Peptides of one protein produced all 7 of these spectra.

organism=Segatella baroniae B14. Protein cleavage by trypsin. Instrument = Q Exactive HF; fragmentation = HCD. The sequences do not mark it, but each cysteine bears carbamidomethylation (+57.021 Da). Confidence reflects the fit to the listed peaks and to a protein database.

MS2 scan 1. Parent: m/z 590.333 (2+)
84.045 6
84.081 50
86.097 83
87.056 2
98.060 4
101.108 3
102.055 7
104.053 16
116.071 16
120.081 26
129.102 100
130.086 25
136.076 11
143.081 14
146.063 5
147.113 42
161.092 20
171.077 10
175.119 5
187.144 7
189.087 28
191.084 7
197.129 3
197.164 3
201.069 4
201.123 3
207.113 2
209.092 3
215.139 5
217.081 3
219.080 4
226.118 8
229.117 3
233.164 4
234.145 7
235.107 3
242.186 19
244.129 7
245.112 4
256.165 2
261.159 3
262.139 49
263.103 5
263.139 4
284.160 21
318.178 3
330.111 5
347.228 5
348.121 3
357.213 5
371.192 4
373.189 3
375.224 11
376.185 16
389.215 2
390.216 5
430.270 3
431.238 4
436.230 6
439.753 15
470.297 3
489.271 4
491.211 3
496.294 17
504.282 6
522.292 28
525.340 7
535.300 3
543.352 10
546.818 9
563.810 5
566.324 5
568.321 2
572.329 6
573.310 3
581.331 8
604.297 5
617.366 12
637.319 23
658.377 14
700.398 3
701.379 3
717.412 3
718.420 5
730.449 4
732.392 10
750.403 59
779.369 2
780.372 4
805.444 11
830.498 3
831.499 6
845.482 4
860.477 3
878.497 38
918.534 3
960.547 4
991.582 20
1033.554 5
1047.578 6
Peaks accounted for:
147.113  y1
262.139  y2
375.224  y3
522.292  y4
637.319  y5
750.403  y6
878.497  y7
439.753  y7++
991.582  y8
496.294  y8++
546.818  y9++
189.087  b2
430.270  b4
543.352  b5
658.377  b6
805.444  b7
918.534  b8
1033.554  b9
129.102  y1-H2O
130.086  y1-NH3
244.129  y2-H2O
245.112  y2-NH3
357.213  y3-H2O
504.282  y4-H2O
732.392  y6-H2O
431.238  y7-NH3++
171.077  b2-H2O
284.160  b3-H2O
525.340  b5-H2O
161.092  a2
581.331  p-H2O++
187.144  int(TL-CO)
197.129  int(TL-H2O)
201.123  int(LD-CO)
215.139  int(TL)
229.117  int(LD)
233.164  int(FL-CO)
235.107  int(DF-CO)
242.186  int(LK)
261.159  int(FL)
263.103  int(DF)
376.185  int(LDF)
470.297  int(LKLD)
489.271  int(LDFL)
491.211  int(DFLD)
84.081  immonium K-NH3
86.097  immonium L/I
101.108  immonium K
120.081  immonium F
Possible peptides: {"STLKLDFLDK": "99%"}
Probably co-isolated: MSELQEIISK/2 at m/z 589.31, with b2 219.080, y2 234.145, y3 347.228, b3 348.121, y6 717.412, y7 830.498

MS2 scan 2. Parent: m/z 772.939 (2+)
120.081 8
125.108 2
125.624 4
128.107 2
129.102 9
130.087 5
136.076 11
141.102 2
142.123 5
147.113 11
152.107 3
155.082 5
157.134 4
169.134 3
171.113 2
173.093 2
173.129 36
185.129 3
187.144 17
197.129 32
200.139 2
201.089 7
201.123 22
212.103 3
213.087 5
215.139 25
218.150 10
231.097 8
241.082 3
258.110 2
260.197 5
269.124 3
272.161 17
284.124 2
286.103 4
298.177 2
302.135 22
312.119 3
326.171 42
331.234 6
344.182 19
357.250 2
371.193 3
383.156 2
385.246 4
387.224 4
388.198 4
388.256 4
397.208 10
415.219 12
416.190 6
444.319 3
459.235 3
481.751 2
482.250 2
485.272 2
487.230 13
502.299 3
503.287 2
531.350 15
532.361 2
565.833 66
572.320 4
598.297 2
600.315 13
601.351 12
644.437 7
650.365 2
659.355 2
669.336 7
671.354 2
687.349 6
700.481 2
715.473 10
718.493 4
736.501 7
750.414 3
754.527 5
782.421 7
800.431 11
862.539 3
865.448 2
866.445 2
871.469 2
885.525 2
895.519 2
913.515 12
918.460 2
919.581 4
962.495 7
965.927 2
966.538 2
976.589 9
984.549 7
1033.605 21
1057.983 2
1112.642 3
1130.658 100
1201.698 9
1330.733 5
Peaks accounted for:
147.113  y1
218.150  y2
331.234  y3
444.319  y4
531.350  y5
644.437  y6
715.473  y7
862.539  y8
976.589  y10
1033.605  y11
1130.658  y12
565.833  y12++
1201.698  y13
601.351  y13++
1330.733  y14
215.139  b2
344.182  b3
415.219  b4
129.102  y1-H2O
130.087  y1-NH3
200.139  y2-H2O
201.123  y2-NH3
1112.642  y12-H2O
197.129  b2-H2O
326.171  b3-H2O
397.208  b4-H2O
187.144  a2
387.224  a4
155.082  int(PG)
157.134  int(AI-CO)
173.093  int(EA-CO)
185.129  int(AI)
201.089  int(EA)
212.103  int(PGG)
213.087  int(TE-H2O)
231.097  int(TE)
269.124  int(PGGG)
272.161  int(AIS)
284.124  int(TEA-H2O)
302.135  int(TEA)
385.246  int(AISL)
416.190  int(PGGGF)
487.230  int(PGGGFA)
120.081  immonium F
Possible peptides: {"LTEAPGGGFAISLIAK": "99%"}

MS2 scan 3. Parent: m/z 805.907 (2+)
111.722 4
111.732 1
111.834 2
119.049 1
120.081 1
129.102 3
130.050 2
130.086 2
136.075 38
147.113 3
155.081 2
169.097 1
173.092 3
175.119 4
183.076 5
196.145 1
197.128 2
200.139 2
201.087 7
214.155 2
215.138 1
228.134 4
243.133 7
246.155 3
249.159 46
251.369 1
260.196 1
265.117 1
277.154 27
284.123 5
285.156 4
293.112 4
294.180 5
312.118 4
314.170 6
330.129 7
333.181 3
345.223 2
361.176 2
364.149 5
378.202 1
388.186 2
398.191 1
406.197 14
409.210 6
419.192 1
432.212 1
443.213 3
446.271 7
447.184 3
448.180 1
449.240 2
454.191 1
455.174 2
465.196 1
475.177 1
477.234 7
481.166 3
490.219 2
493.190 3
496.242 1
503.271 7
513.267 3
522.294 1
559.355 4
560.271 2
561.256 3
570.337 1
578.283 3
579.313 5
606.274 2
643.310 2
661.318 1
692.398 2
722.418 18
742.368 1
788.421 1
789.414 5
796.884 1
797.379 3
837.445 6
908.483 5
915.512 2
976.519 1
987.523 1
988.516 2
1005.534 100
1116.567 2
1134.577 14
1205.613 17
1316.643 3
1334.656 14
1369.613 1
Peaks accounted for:
175.119  y1
246.155  y2
345.223  y3
446.271  y4
559.355  y5
722.418  y6
837.445  y7
908.483  y8
1005.534  y9
503.271  y9++
1134.577  y10
1205.613  y11
1334.656  y12
277.154  b2
406.197  b3
477.234  b4
606.274  b5
987.523  y9-H2O
988.516  y9-NH3
1116.567  y10-H2O
1316.643  y12-H2O
388.186  b3-H2O
249.159  a2
378.202  a3
449.240  a4
578.283  a5
169.097  int(PA)
173.092  int(EA-CO)
183.076  int(EA-H2O)
197.128  int(IT-H2O)
201.087  int(EA)
215.138  int(IT)
243.133  int(LE)
284.123  int(PAD)
312.118  int(EAE-H2O)
314.170  int(LEA)
330.129  int(EAE)
443.213  int(LEAE)
447.184  int(PADY)
560.271  int(PADYI)
661.318  int(PADYIT)
136.075  immonium Y
Possible peptides: {"YLEAEPADYITVAR": "99%"}

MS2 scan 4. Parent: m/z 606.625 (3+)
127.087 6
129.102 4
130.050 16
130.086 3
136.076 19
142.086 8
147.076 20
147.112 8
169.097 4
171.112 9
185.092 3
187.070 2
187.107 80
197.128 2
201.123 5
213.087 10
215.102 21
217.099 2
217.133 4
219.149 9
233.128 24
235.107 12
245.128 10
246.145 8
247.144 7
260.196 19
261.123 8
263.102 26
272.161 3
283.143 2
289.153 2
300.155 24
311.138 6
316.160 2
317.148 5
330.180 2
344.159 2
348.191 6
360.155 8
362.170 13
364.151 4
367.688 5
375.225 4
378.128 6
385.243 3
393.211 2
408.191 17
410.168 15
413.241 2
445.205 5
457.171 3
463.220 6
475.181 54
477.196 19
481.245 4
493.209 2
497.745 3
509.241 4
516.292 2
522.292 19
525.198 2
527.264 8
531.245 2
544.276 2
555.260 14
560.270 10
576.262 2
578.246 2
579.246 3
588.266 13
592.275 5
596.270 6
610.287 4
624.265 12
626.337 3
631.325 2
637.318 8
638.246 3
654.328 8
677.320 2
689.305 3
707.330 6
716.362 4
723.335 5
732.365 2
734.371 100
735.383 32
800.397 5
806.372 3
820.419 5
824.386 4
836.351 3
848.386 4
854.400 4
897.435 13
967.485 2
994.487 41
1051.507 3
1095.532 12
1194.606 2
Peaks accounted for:
147.112  y1
260.196  y2
375.225  y3
522.292  y4
637.318  y5
734.371  y6
367.688  y6++
897.435  y7
994.487  y8
497.745  y8++
1095.532  y9
1194.606  y10
215.102  b2
362.170  b3
477.196  b4
624.265  b5
723.335  b6
824.386  b7
129.102  y1-H2O
130.086  y1-NH3
716.362  y6-H2O
344.159  b3-H2O
806.372  b7-H2O
187.107  a2
596.270  a5
185.092  int(PD-CO)
201.123  int(VT)
213.087  int(PD)
219.149  int(VF-CO)
233.128  int(PY-CO)
235.107  int(FD-CO)
247.144  int(VF)
261.123  int(PY)
263.102  int(FD)
330.180  int(FVT-H2O)
348.191  int(FVT)
360.155  int(PDF)
378.128  int(DFD)
410.168  int(FDF)
463.220  int(DFVT)
475.181  int(PDFD)
509.241  int(VFDF)
588.266  int(PDFDI)
136.076  immonium Y
Possible peptides: {"DVFDFVTPYPDFDIK": "99%"}

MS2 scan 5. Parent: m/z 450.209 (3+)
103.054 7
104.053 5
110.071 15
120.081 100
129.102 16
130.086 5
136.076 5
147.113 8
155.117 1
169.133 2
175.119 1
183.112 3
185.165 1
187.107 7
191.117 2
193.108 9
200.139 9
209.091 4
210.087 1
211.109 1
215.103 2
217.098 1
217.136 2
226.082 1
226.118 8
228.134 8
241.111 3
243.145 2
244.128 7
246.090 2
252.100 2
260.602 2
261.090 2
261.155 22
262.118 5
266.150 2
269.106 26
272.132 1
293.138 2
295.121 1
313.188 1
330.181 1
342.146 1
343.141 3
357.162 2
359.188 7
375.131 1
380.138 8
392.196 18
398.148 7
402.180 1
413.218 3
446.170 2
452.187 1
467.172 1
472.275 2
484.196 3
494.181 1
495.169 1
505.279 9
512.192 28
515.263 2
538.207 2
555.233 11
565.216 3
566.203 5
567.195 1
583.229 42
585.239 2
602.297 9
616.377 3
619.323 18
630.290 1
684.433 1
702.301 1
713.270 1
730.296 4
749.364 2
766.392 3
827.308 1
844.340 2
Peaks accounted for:
147.113  y1
261.155  y2
392.196  y3
505.279  y4
619.323  y5
766.392  y6
269.106  b2
398.148  b3
512.192  b4
583.229  b5
730.296  b6
844.340  b7
129.102  y1-H2O
130.086  y1-NH3
243.145  y2-H2O
244.128  y2-NH3
602.297  y5-NH3
749.364  y6-NH3
380.138  b3-H2O
494.181  b4-H2O
495.169  b4-NH3
565.216  b5-H2O
566.203  b5-NH3
713.270  b6-NH3
827.308  b7-NH3
241.111  a2
484.196  a4
555.233  a5
702.301  a6
200.139  int(NL-CO)
228.134  int(NL)
246.090  int(MN)
261.090  int(ME)
262.118  int(FN)
375.131  int(MEN)
446.170  int(MENA)
104.053  immonium M
110.071  immonium H
120.081  immonium F
Possible peptides: {"HMENAFNLMNK": "99%"}

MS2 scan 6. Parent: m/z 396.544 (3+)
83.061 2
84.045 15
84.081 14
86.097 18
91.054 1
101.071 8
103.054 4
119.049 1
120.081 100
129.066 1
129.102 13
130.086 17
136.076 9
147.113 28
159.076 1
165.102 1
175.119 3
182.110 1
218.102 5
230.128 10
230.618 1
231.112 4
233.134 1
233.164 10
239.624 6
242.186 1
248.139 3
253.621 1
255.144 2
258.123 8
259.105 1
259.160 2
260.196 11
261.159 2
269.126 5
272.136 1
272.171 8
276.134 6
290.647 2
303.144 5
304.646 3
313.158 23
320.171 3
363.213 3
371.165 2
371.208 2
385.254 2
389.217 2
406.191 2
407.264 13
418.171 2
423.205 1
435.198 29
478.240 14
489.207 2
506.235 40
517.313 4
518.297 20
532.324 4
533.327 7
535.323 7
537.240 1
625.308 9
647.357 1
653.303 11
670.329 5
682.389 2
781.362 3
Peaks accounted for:
147.113  y1
260.196  y2
407.264  y3
535.323  y4
682.389  y5
320.171  b2
435.198  b3
218.102  b3++
506.235  b4
253.621  b4++
653.303  b5
781.362  b6
129.102  y1-H2O
130.086  y1-NH3
242.186  y2-H2O
517.313  y4-H2O
518.297  y4-NH3
303.144  b2-NH3
418.171  b3-NH3
489.207  b4-NH3
478.240  a4
625.308  a5
233.164  int(FI-CO)
248.139  int(FQ-CO)
261.159  int(FI)
272.136  int(RD)
276.134  int(FQ)
389.217  int(QFI)
423.205  int(FQF)
84.045  immonium Q-NH3
84.081  immonium K-NH3
86.097  immonium L/I
101.071  immonium Q
120.081  immonium F
136.076  immonium Y
Possible peptides: {"YRDAFQFIK": "99%"}

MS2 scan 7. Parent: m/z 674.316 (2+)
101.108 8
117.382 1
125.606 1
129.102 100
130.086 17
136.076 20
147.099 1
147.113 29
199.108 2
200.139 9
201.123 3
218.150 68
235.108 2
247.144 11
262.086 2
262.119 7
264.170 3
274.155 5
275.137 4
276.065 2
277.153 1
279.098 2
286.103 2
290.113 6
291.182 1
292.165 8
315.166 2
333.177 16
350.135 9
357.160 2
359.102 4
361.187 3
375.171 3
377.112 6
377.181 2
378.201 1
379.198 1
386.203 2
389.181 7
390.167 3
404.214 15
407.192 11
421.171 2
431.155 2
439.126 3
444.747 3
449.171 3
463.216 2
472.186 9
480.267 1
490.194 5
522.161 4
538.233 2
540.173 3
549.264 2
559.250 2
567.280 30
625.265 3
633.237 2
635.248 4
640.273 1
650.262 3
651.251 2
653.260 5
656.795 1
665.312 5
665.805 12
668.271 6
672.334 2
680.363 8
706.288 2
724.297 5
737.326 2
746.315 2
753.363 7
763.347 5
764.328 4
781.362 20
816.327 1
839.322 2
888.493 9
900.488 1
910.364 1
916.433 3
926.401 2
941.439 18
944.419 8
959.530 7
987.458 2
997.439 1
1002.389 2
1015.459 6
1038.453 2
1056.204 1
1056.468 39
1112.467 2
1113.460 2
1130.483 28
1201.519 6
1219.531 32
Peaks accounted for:
147.113  y1
218.150  y2
333.177  y3
404.214  y4
567.280  y5
680.363  y6
941.439  y8
1056.468  y9
1219.531  y10
292.165  b2
407.192  b3
668.271  b5
781.362  b6
944.419  b7
1015.459  b8
1130.483  b9
1201.519  b10
129.102  y1-H2O
130.086  y1-NH3
200.139  y2-H2O
201.123  y2-NH3
315.166  y3-H2O
386.203  y4-H2O
549.264  y5-H2O
1038.453  y9-H2O
274.155  b2-H2O
275.137  b2-NH3
389.181  b3-H2O
390.167  b3-NH3
650.262  b5-H2O
651.251  b5-NH3
763.347  b6-H2O
764.328  b6-NH3
926.401  b7-H2O
997.439  b8-H2O
1112.467  b9-H2O
1113.460  b9-NH3
101.108  a1
264.170  a2
379.198  a3
640.273  a5
753.363  a6
987.458  a8
665.312  p-H2O++
665.805  p-NH3++
235.108  int(YA)
262.086  int(CT)
276.065  int(DC)
277.153  int(IY)
279.098  int(YD)
350.135  int(YAD)
357.160  int(CTI-H2O)
359.102  int(DCT-H2O)
375.171  int(CTI)
377.112  int(DCT)
378.201  int(TIY)
421.171  int(YADA)
439.126  int(YDC)
463.216  int(IYAD)
490.194  int(DCTI)
538.233  int(CTIY)
540.173  int(YDCT)
136.076  immonium Y
Possible peptides: {"KYDCTIYADAK": "99%"}

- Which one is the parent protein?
  Alpha-glucosidase (susB, D8DXY7).

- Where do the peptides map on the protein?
  DVFDFVTPYPDFDIK (392-406), HMENAFNLMNK (435-445), YRDAFQFIK (594-602), YLEAEPADYITVAR (613-626), STLKLDFLDK (647-656), KYDCTIYADAK (659-669), LTEAPGGGFAISLIAK (695-710).

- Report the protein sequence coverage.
  The peptides cover 86 of the 710 residues, i.e. 12%.